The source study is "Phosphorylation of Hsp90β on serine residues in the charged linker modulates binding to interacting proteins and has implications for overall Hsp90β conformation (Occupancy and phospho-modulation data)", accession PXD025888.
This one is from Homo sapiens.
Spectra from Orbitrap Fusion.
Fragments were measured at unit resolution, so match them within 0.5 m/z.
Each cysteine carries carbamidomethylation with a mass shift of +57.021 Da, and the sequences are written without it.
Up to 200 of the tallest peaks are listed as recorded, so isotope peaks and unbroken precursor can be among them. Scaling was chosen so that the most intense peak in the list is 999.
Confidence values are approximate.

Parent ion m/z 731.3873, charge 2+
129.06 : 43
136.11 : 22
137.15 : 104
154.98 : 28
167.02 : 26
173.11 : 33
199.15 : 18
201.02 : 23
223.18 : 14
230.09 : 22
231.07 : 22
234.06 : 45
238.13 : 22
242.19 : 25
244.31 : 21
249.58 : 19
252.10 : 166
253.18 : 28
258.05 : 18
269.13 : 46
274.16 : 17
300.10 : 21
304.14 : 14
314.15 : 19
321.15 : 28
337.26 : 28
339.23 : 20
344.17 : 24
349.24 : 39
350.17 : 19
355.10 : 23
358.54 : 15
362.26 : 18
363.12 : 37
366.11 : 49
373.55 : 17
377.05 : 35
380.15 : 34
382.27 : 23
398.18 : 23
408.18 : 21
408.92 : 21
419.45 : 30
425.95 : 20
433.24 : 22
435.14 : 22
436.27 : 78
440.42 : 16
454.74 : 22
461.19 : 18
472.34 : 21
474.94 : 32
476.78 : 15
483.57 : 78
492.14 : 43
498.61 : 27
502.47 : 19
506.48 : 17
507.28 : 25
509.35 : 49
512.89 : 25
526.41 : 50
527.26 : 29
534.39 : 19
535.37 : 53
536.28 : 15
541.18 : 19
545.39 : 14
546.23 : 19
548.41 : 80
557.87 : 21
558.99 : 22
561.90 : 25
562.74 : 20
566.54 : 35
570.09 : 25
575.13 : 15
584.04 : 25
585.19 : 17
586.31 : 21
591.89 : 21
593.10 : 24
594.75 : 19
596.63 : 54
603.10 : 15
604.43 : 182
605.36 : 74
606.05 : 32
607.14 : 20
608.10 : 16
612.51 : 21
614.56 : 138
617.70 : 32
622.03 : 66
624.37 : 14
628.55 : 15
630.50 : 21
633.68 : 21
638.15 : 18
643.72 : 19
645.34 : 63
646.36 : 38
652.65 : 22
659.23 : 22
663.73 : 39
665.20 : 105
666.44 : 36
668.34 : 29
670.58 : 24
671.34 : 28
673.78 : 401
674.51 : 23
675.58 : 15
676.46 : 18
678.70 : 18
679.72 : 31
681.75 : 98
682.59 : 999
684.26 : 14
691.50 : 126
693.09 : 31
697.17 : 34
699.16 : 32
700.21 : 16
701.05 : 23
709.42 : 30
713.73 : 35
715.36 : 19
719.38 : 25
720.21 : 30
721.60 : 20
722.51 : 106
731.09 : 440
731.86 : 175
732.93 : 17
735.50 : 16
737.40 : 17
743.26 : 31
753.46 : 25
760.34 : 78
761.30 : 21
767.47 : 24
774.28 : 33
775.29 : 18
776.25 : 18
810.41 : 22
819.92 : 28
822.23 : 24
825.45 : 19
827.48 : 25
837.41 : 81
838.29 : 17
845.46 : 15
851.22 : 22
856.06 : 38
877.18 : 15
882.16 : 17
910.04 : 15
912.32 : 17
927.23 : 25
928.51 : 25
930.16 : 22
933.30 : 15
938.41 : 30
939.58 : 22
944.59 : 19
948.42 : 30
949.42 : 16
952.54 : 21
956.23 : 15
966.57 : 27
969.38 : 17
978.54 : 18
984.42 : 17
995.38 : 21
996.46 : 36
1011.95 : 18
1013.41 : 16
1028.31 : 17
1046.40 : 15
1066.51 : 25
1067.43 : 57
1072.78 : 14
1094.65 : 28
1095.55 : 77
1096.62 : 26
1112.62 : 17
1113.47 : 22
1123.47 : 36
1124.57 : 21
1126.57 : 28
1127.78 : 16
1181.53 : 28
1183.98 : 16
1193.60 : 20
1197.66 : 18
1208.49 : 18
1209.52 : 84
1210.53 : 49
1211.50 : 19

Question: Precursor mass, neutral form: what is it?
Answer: Take the m/z, subtract 1.00728, multiply what remains by 2, and you get 1460.760 Da.

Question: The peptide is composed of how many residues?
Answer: Its length is 12 residues.

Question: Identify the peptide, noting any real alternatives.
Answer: R[+10.0083]AVVVS[+79.9663]PK[+8.0142]EENK[+8.0142]
Certainty: very strong, 99%
Runners-up: none

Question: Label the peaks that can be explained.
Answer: 137.15 -> y_1-18, 238.13 -> b_2, 252.10 -> y_2-17, 269.13 -> y_2, 337.26 -> b_3, 398.18 -> y_3, 436.27 -> b_4, 535.37 -> b_5, 536.28 -> b_5+i, 604.43 -> b_6-98, 682.59 -> prec-98^2, 722.51 -> prec-18^2, 760.34 -> y_6, 761.30 -> y_6+i, 837.41 -> b_8-98, 838.29 -> b_8-98+i, 928.51 -> y_8-98, 966.57 -> b_9-98, 1095.55 -> b_10-98, 1096.62 -> b_10-98+i, 1126.57 -> y_10-98, 1193.60 -> b_10, 1209.52 -> b_11-98, 1210.53 -> b_11-98+i

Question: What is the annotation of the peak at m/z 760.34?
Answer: That's y_6 at m/z 760.34, in other words the last 6 residues (PKEENK), charge 1+.